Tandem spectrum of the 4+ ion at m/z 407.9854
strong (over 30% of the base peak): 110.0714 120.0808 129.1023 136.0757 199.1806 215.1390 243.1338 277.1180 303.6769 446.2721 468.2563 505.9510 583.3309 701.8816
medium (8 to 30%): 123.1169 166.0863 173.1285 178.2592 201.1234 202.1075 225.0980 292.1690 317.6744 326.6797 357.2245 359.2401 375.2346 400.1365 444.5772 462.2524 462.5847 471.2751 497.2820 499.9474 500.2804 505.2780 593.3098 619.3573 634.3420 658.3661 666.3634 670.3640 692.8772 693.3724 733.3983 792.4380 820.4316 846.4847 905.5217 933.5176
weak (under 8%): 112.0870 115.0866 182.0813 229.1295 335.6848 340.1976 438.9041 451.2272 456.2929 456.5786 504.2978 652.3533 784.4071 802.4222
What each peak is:
359.2401 → y3 +LRA
446.2721 → y4 +S
583.3309 → y5 +H
292.1690 → y5²⁺
670.3640 → y6 +S
335.6848 → y6²⁺
784.4071 → y7 +N
658.3661 → y11²⁺
701.8816 → y12²⁺ +S
468.2563 → y12³⁺
505.9510 → y13³⁺ +I
229.1295 → y2-NH3
652.3533 → y6-H2O
326.6797 → y6-H2O²⁺
593.3098 → y10-NH3²⁺
692.8772 → y12-H2O²⁺
693.3724 → y12-NH3²⁺
199.1806 → a2
173.1285 → int IS-CO
201.1234 → int IS
225.0980 → int SH
357.2245 → int SIR
456.2929 → int SIRV
110.0714 → immonium H
112.0870 → immonium R-NH3
136.0757 → immonium Y
Assignment: IISIRVYNSHSLRA (prob. 99%)
Modifications: none
Calculated monoisotopic mass: 1627.9158 Da
Precursor mass error: -2.0 ppm
Intensity explained: 46%
Cleavages seen: 8 of 13
Protein: Myoferlin (MYOF, Q9NZM1)
Taxon: Homo sapiens
Neutral mass: 1627.912 Da

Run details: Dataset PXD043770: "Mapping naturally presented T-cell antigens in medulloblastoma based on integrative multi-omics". Organism of origin: Homo sapiens. Conditions of this sample: material: brain tumor tissue; clinical group: medulloblastoma; extract: HLA class II immunoprecipitation (Tü39 and L243). Protease treatment was omitted before the peptides were measured. Measured on Orbitrap Fusion Lumos (HCD).